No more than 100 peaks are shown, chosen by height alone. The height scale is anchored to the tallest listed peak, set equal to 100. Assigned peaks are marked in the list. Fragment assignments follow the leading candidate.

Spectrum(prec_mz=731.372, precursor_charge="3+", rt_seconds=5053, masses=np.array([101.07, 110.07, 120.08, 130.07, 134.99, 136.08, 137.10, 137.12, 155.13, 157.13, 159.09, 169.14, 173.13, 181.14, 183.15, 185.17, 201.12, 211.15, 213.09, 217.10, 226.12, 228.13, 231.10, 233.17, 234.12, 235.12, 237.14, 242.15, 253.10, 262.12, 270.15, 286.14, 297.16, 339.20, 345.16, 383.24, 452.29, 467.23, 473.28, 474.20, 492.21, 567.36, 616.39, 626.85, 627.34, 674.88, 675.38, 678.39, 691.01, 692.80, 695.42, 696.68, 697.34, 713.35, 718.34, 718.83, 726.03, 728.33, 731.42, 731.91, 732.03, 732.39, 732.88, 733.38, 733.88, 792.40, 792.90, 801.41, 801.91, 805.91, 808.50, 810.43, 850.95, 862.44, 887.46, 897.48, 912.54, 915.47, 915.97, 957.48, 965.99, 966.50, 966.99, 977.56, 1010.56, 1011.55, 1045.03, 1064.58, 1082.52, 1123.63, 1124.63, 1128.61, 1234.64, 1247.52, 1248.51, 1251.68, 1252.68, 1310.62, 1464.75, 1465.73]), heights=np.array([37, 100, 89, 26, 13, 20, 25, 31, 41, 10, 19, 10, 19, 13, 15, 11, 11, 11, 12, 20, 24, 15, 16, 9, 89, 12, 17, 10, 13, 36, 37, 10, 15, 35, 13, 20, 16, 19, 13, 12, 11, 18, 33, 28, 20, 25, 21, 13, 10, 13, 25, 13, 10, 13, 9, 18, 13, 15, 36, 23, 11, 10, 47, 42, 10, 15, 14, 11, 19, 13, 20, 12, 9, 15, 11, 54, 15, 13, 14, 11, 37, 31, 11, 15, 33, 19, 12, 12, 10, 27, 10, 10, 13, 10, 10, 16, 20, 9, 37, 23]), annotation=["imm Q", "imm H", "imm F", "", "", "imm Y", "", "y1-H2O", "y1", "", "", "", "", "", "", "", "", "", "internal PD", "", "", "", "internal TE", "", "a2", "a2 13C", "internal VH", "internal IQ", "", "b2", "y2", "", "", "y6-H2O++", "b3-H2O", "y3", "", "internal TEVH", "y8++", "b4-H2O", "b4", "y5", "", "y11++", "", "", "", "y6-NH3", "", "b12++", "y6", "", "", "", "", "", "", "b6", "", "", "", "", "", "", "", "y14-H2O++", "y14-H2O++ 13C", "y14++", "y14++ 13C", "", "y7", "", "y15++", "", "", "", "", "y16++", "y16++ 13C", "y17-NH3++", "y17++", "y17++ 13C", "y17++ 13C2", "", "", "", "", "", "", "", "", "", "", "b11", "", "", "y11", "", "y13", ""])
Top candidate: NFTEVHPDYGSHIQALLDK(+8.01), probability 0.99
Elemental formula: C92[13C]6H146N24[15N]2O31
Calculated mass: 2191.0789 Da
Share of listed intensity explained: 51%
Bonds covered: 13 of 18
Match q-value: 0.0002
From protein: Catalase (CAT, P04040)
Precursor neutral mass: 2191.094 Da

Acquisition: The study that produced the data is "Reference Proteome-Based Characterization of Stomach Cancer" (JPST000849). In terms of species, the sample is from Homo sapiens. Recorded for this sample: strain: SNU-16; material: cells; health: stomach cancer; fraction: fraction 6. The peptides come from proteins digested with trypsin. Peptides were fragmented with HCD and the spectra were recorded on Q Exactive.